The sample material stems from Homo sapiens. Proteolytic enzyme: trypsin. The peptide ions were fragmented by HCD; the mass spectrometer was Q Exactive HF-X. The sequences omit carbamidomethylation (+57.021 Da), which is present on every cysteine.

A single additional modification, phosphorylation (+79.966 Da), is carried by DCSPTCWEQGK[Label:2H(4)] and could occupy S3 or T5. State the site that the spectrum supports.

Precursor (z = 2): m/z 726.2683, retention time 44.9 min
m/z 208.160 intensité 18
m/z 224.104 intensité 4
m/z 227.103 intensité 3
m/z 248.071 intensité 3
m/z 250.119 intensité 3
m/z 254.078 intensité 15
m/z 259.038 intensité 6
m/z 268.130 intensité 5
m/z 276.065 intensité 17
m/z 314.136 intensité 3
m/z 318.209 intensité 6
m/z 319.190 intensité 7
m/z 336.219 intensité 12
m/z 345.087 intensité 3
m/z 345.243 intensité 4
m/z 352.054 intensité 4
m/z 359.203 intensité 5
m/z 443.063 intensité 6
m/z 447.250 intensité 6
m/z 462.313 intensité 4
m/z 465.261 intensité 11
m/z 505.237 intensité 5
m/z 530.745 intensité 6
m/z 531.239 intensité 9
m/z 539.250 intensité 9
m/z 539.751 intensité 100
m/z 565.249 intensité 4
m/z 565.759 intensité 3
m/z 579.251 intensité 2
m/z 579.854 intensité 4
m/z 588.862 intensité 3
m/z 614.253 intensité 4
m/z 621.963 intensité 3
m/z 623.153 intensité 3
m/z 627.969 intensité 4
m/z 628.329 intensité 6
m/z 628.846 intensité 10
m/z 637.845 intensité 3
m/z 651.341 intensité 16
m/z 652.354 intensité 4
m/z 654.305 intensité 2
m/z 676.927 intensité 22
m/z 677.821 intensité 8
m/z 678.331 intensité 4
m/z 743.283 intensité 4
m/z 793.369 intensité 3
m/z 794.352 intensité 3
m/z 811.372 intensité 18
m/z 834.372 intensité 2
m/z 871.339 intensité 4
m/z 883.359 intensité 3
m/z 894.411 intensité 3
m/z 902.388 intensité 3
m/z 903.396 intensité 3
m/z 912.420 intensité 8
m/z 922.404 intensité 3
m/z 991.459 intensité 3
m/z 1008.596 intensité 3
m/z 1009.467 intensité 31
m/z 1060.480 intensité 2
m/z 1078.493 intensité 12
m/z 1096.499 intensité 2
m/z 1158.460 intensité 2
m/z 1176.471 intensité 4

b3 at 443.063, y7 at 912.420 and y8 at 1009.467: consistent with S3, not with T5. Localized to S3: DCS[Phospho]PTCWEQGK[Label:2H(4)].

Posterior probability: 99%
Fragment ions:
* 208.16 = y2
* 248.07 = a2
* 276.07 = b2
* 318.21 = y3-H2O
* 319.19 = y3-NH3
* 336.22 = y3
* 345.09 = b3-H3PO4
* 443.06 = b3
* 447.25 = y4-H2O
* 465.26 = y4
* 505.24 = y8^2
* 539.75 = y9-H3PO4^2
* 623.15 = b5-H2O
* 651.34 = y5
* 793.37 = y6-H2O
* 794.35 = y6-NH3
* 811.37 = y6
* 894.41 = y7-H2O
* 912.42 = y7
* 991.46 = y8-H2O
* 1009.47 = y8
* 1078.49 = y9-H3PO4
* 1158.46 = y9-H2O
* 1176.47 = y9